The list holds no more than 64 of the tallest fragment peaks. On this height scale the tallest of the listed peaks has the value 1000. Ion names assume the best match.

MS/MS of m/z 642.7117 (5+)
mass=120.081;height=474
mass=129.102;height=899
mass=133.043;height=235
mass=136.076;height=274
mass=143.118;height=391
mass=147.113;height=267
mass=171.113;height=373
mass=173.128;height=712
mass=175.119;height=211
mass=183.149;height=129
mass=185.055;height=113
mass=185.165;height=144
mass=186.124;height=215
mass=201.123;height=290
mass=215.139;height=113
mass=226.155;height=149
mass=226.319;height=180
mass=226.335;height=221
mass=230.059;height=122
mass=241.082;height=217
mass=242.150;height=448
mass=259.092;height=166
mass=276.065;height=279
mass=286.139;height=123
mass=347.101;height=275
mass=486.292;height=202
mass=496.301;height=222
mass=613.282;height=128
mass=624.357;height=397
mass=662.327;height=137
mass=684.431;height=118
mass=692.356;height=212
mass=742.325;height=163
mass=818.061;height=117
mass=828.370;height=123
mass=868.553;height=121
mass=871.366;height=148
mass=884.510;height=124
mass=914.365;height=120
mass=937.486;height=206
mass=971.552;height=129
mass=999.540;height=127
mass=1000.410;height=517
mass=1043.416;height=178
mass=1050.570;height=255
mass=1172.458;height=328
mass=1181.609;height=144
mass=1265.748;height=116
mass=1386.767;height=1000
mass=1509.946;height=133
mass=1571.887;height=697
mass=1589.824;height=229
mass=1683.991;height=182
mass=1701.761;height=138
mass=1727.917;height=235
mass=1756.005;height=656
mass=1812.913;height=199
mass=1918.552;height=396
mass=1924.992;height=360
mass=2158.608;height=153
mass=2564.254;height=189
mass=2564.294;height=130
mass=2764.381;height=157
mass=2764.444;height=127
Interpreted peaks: [(175.119, "y1 +R"), (496.301, "y4 +AHL"), (624.357, "y5 +Q"), (884.510, "y7 +FI"), (999.540, "y8 +D"), (1812.913, "y14"), (2564.254, "y20"), (2764.381, "y22 +SI"), (276.065, "b2 +C[Carbamidomethyl]D"), (347.101, "b3 +A"), (133.043, "a1"), (120.081, "imm. F"), (136.076, "imm. Y")]
Peptide call: C[Carbamidomethyl]DAVSILEKEHDYRDEHLDFIQAHLR
Est. probability: 0.90
Alternative assignments: none
Mods: carbamidomethylation on C1
Chemical formula: C139H213N41O45S
Precursor error: -4.3 ppm
Explained intensity: 19%
Bonds covered: 10 of 25
Observed mass: 3208.522 Da
Residues whose order the peaks leave open: C1-D2, S5-I6, L7-D12, Y13-L18, F20-I21, A23-L25

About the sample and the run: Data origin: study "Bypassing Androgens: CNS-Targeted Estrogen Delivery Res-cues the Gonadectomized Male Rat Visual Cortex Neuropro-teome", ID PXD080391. Organism(s): Rattus norvegicus. The study asks how androgen deprivation by orchiectomy changes the visual cortex proteome of male Brown Norway rats. It also tests whether brain-targeted estradiol delivery from DHED prodrug eye drops reverses these changes. The discovery comparison is intact (naive) versus orchiectomized rats, n=5 each; a second set compares orchiectomized rats given DHED or vehicle eye drops for 21 days. The sample: strain: Brown Norway; material: visual cortex; treatment: orchiectomy. The protein sample was treated with trypsin for digestion. The measurements were made on Orbitrap Exploris 480.